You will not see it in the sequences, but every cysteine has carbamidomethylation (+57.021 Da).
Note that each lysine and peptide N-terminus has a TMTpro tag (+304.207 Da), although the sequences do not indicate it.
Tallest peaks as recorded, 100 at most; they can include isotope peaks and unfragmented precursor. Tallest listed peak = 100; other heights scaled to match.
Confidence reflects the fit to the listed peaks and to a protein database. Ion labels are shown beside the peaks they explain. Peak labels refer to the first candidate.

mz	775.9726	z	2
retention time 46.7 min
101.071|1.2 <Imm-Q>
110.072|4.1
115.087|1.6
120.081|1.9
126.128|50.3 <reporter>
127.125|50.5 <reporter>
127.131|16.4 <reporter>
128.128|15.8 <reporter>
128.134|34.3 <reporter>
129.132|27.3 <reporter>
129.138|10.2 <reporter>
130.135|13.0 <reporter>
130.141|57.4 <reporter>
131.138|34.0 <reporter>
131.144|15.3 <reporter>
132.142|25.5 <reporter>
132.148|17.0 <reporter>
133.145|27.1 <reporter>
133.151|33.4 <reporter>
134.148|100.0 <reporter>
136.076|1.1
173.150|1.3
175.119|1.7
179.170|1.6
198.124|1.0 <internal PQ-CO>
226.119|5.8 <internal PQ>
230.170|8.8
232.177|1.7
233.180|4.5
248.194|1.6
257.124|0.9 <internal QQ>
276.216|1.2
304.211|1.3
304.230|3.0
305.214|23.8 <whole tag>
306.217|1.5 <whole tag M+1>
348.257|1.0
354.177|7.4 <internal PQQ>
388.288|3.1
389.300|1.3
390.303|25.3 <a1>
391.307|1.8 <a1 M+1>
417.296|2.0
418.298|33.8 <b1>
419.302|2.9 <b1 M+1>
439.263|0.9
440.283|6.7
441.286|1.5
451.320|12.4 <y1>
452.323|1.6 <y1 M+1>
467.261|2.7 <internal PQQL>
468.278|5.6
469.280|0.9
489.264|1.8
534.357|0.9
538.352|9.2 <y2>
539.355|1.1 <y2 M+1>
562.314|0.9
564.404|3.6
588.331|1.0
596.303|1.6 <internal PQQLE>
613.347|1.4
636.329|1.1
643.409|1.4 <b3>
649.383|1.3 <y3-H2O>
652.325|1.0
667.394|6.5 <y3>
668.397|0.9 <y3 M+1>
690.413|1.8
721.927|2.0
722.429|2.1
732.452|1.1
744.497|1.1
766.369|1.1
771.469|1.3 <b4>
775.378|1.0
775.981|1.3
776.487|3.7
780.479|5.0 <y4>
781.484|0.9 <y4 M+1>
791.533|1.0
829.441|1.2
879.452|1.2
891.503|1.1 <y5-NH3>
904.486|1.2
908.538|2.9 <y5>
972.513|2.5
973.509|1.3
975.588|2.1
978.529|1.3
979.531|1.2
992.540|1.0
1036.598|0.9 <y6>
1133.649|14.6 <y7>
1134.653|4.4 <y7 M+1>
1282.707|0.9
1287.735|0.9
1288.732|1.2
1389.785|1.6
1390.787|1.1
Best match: IPQQLESK
Chance of being right: 99%
Mods: only the fixed ones
Formula: C57[13C]14H121N13[15N]4O20
Theoretical neutral mass: 1549.9325 Da
Share of listed intensity explained: 87%
Backbone bonds with an ion: 7 of 7
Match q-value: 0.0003
Observed mass: 1549.931 Da

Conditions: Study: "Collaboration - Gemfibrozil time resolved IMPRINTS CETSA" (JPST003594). The sample material stems from Homo sapiens. Sample details: strain: PC3; fraction: 12. The digestion used trypsin. Fragmentation by HCD; spectra measured on Q Exactive.